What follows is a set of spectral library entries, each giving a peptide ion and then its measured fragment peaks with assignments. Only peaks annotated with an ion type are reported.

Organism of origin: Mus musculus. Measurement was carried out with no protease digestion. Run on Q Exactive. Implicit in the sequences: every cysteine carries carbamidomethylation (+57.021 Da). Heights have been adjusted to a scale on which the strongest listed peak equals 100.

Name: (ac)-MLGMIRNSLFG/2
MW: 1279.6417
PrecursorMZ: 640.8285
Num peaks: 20
120.081 100 Imm-F
143.117 1 int(LG-CO)
146.064 2 a1
171.112 3 int(LG)
174.057 4 b1
223.107 45 y2
287.141 15 b2
344.162 22 b3
473.235 7 b8++
693.366 11 y6
789.428 3 y7-NH3
806.453 14 y7
858.431 3 b7
917.464 2 a8
927.454 6 b8-H2O
937.489 3 y8
945.460 26 b8
994.499 25 y9
1030.546 39 a9
1058.549 65 b9
Estimated probability: 0.99